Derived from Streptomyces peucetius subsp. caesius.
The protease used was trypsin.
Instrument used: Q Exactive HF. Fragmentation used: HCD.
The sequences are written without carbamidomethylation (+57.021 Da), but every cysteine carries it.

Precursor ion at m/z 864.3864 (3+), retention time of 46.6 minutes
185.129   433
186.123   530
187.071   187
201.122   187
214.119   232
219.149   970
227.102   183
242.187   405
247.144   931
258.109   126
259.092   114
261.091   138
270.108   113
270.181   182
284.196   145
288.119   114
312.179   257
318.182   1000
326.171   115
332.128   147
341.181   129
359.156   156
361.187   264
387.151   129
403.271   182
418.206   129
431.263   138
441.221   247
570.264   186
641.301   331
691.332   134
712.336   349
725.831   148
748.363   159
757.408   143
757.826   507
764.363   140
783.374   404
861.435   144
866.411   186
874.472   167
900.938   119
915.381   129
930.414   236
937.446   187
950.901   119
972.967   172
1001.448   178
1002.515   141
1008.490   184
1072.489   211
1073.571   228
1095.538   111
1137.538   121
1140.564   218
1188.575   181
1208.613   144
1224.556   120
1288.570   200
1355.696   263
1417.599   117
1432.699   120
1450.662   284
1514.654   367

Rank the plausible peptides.
1. FVALMEAGEEPESEAAM[+15.9949]AAAEEHR (99%)

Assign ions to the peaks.
| m/z | ion |
|---|---|
| 318.182 | b3 |
| 219.149 | a2 |
| 247.144 | b2 |
| 757.826 | y14++ |
| 185.129 | AL internal |
| 783.374 | y7 |
| 1514.654 | y14 |
| 712.336 | y6 |
| 641.301 | y5 |
| 1450.662 | y14-CH4SO |
| 312.179 | y2 |
| 441.221 | y3 |
| 930.414 | y8 |
| 214.119 | AAA internal |
| 1072.489 | y10 |
| 1288.570 | y12 |
| 187.071 | GE internal |
| 937.446 | y9-CH4SO |
| 570.264 | y4 |
| 866.411 | y8-CH4SO |
| 1008.490 | y10-CH4SO |
| 227.102 | EP internal |
| 403.271 | a4 |
| 1001.448 | y9 |
| 359.156 | SEAA internal |
| 725.831 | y14-CH4SO++ |
| 332.128 | MEA internal |
| 284.196 | VAL internal |
| 431.263 | b4 |
| 261.091 | ME internal |
| 387.151 | EAGE internal |
| 915.381 | y17++ |
| 258.109 | EAG internal |
| 1224.556 | y12-CH4SO |
| 950.901 | y18++ |
| 1417.599 | y13 |
| 259.092 | EE internal |
| 288.119 | SEA internal |
| 270.108 | SEA-H2O internal |

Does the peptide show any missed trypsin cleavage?
None.

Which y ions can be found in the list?
y2, y3, y4, y5, y6, y7, y8, y9, y10, y12, y13, y14, y17 and y18.

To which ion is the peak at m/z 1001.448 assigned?
Peak m/z 1001.448 -> y9: the last 9 residues (AMAAAEEHR), charge 1+.

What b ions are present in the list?
b2, b3 and b4.